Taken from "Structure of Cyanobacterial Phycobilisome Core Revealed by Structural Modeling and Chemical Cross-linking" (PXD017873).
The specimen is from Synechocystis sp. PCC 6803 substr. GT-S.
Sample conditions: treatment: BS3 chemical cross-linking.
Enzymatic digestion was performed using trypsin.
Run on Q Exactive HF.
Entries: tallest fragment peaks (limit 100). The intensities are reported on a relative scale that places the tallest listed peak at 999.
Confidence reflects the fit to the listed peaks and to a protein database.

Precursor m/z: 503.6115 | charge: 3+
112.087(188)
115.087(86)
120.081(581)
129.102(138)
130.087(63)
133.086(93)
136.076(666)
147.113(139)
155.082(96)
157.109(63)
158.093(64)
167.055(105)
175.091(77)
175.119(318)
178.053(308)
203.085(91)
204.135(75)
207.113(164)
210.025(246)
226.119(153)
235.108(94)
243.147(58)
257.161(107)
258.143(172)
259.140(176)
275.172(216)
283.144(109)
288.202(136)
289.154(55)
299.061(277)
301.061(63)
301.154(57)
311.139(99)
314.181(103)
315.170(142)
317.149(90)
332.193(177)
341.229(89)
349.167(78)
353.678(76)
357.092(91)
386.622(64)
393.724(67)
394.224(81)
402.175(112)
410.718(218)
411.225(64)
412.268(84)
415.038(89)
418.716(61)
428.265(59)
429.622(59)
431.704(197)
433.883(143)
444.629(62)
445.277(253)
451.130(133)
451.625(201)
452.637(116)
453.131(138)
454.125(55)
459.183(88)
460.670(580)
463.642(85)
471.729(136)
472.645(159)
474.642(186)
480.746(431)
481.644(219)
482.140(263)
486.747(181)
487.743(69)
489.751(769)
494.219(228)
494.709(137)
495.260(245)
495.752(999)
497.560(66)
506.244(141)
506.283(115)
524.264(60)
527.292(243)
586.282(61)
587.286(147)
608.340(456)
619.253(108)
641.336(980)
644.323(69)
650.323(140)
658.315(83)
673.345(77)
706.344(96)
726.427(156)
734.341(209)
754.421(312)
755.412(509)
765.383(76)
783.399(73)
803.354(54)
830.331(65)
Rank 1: RALADNLFYLQGK
Reliability: 99%
Runners-up: none close
Modified residues: none
Bond coverage: 10 of 12
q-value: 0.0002
Protein: Glycogen phosphorylase (glgP, P73511)
Species: Synechocystis sp.
Observed mass: 1507.813 Da
Residues the ladder does not order: R1-L3
Fragment ions: 112.087 [immonium R-NH3], 120.081 [immonium F], 129.102 [y1-H2O], 130.087 [y1-NH3], 136.076 [immonium Y], 147.113 [y1], 204.135 [y2], 314.181 [y3-H2O], 315.170 [y3-NH3], 332.193 [y3], 341.229 [b3], 412.268 [b4], 445.277 [y4], 524.264 [b9-NH3^2+], 527.292 [b5], 608.340 [y5], 641.336 [b6], 673.345 [b12-NH3^2+], 726.427 [a7], 754.421 [b7], 755.412 [y6]